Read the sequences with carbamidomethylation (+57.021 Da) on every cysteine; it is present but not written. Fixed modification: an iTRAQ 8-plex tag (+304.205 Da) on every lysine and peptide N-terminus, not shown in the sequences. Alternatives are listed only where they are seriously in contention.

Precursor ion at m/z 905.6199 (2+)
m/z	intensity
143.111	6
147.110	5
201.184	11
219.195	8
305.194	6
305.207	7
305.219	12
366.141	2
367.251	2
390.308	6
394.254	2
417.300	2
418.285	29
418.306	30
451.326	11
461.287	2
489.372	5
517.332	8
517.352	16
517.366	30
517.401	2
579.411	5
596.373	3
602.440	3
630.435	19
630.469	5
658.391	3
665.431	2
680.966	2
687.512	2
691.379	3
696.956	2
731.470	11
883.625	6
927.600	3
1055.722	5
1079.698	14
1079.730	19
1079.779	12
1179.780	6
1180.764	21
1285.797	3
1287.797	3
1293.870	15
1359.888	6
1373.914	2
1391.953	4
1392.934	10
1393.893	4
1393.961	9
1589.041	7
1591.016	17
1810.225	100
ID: LVITPVKK (confidence 98%)
Mods: only the fixed ones
Error: +1.8 ppm
Observed mass: 1809.225 Da
Order not fixed by the main ion series: P5-V6
Peaks accounted for:
143.111	6	none
147.110	5	none
201.184	11	none
219.195	8	none
305.194	6	none
305.207	7	none
305.219	12	none
366.141	2	none
367.251	2	none
390.308	6	a1
394.254	2	none
417.300	2	none
418.285	29	none
418.306	30	none
451.326	11	y1
461.287	2	none
489.372	5	a2
517.332	8	none
517.352	16	none
517.366	30	b2
517.401	2	none
579.411	5	none
596.373	3	none
602.440	3	none
630.435	19	none
630.469	5	none
658.391	3	none
665.431	2	none
680.966	2	none
687.512	2	none
691.379	3	none
696.956	2	none
731.470	11	none
883.625	6	y2
927.600	3	b6
1055.722	5	none
1079.698	14	none
1079.730	19	y4
1079.779	12	none
1179.780	6	none
1180.764	21	y5
1285.797	3	none
1287.797	3	none
1293.870	15	y6
1359.888	6	none
1373.914	2	none
1391.953	4	none
1392.934	10	y7
1393.893	4	none
1393.961	9	none
1589.041	7	none
1591.016	17	none
1810.225	100	p

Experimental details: Sampled organism(s): Arachis hypogaea. Recorded for this sample: run type: fraction series; material: shell; extract: high-pH reversed-phase peptide fraction; itraq channels: mixed treatment conditions. The protein sample was treated with trypsin for digestion. Note that the instrument was TripleTOF 5600.